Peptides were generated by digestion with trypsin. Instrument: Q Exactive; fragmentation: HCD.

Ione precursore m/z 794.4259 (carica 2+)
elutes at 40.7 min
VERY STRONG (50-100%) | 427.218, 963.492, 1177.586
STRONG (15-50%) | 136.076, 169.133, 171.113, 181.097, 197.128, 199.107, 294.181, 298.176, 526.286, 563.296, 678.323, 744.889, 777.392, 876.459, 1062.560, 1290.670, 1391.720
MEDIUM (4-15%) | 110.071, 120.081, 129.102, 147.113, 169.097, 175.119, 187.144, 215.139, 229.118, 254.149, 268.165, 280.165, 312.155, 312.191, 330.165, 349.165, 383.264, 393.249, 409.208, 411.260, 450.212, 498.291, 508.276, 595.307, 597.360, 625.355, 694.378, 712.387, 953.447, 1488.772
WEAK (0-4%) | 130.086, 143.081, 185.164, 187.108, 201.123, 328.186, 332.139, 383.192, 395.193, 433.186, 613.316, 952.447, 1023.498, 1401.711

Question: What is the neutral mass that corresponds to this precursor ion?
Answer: The neutral mass is 1586.837 Da, from (m/z − 1.00728) × 2.

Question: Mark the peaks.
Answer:
963.492: y8
1177.586: y10
427.218: internal-PTLD
1062.560: y9
777.392: y6
1391.720: y12
563.296: y4
526.286: b5
1290.670: y11
199.107: internal-PT
876.459: y7
169.133: a2
197.128: b2
678.323: y5
298.176: b3
744.889: y13^2+
294.181: internal-PTL-H2O
171.113: internal-PT-CO
181.097: internal-PT-H2O
312.191: internal-PTL
280.165: b3-H2O
498.291: a5
175.119: y1
330.165: internal-TLD
508.276: b5-H2O
383.264: a4
187.144: internal-TL-CO
450.212: y3
215.139: internal-TL
694.378: b7-H2O
597.360: a6
411.260: b4
229.118: internal-LD
712.387: b7
625.355: b6
349.165: y2
312.155: internal-TLD-H2O
1488.772: y13
393.249: b4-H2O
169.097: internal-VS-H2O
332.139: y2-NH3
201.123: internal-LD-CO
328.186: internal-LDV
613.316: internal-PTLDVS
433.186: y3-NH3
187.108: internal-VS

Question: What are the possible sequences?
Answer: VPTLDVSVVDLTC[+71.0371]R (good, 90%)

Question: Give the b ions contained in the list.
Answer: b2, b3, b4, b5, b6 and b7.

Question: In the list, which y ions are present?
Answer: y1, y2, y3, y4, y5, y6, y7, y8, y9, y10, y11, y12 and y13.

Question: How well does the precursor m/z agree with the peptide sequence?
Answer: The m/z calculates to 794.4242, so the error is +2.2 ppm.

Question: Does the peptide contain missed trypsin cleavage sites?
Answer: No missed sites.